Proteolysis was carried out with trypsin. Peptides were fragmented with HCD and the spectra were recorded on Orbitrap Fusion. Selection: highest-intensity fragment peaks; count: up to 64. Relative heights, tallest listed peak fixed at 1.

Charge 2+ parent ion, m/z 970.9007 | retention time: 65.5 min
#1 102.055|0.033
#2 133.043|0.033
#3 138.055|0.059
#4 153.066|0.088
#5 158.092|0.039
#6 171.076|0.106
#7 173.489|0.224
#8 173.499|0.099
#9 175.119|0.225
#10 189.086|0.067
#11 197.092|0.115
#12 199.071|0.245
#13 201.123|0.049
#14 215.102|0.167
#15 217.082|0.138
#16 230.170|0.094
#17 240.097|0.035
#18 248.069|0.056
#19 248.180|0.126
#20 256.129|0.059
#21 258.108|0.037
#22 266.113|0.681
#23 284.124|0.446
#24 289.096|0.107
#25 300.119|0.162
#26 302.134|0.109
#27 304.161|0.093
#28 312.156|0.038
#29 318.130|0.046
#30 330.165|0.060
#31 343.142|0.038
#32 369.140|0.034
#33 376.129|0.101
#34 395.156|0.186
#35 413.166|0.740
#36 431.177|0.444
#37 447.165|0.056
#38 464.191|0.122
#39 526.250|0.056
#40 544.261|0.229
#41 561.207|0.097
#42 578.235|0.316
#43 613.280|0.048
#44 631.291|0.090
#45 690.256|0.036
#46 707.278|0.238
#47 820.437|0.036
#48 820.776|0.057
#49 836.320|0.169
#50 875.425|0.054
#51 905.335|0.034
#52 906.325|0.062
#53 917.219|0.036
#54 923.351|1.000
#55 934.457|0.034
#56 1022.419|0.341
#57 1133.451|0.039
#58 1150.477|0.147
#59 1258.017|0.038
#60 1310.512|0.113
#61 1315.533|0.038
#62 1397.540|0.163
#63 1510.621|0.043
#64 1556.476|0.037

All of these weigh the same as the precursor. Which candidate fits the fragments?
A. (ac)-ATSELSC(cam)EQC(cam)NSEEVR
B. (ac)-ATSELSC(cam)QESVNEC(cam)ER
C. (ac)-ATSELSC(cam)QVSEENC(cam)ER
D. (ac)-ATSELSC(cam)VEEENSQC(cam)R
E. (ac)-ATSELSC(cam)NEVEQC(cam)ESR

Best fit: C
Matched ions (b and y): 10 for A, 14 for B, 17 for C, 10 for D and 10 for E.

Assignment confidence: 99%
Marked peaks:
ion	m/z
imm E	102.055
imm C(cam)	133.043
y1-NH3	158.092
TS-H2O internal	171.076
y1	175.119
TS internal	189.086
b2-H2O	197.092
SE-H2O internal	199.071
LS internal	201.123
b2	215.102
SE internal	217.082
SC(cam) internal	248.069
b3-H2O	284.124
C(cam)Q internal	289.096
TSE-H2O internal	300.119
b3	302.134
y2	304.161
SEL-H2O internal	312.156
TSE internal	318.130
SEL internal	330.165
SC(cam)Q internal	376.129
b4-H2O	413.166
b4	431.177
y3-NH3	447.165
y3	464.191
b5-H2O	526.250
b5	544.261
y4-NH3	561.207
y4	578.235
b6-H2O	613.280
b6	631.291
y5-NH3	690.256
y5	707.278
y6	836.320
y7-H2O	905.335
y7-NH3	906.325
y7	923.351
y8	1022.419
y9-NH3	1133.451
y9	1150.477
y10	1310.512
y11	1397.540
y12	1510.621